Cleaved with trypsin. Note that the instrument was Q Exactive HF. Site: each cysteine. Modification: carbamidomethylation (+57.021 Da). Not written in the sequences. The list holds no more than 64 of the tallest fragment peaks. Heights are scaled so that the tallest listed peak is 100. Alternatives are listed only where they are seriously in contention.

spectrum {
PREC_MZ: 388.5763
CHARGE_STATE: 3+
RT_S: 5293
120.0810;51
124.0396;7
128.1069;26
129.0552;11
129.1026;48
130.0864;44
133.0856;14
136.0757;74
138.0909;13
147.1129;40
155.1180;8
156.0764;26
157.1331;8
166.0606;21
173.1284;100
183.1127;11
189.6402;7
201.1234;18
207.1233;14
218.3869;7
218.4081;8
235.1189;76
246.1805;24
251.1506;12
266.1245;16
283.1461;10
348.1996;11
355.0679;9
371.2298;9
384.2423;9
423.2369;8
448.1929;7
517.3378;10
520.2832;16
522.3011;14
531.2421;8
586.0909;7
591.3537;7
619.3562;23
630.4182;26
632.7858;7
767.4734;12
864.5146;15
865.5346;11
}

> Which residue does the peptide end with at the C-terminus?
Lysine, K.

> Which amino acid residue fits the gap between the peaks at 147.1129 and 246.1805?
Difference 99.0676, in line with valine (V) (residue mass 99.0684).

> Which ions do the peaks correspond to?
173.1284 [y3²⁺], 129.1026 [y1-H2O], 130.0864 [y1-NH3], 147.1129 [y1], 630.4182 [y6], 246.1805 [y2], 619.3562 [int(PHLTAV)], 201.1234 [b2], 767.4734 [y7], 183.1127 [b2-H2O], 517.3378 [y5], 384.2423 [y7²⁺], 371.2298 [int(TAVV)], 423.2369 [int(HLTA)]

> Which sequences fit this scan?
* VTVPHLTAVVK [99%]

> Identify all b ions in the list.
b2.

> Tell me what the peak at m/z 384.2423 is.
mz=384.2423; ion=y7²⁺; description=the last 7 residues (HLTAVVK), charge 2+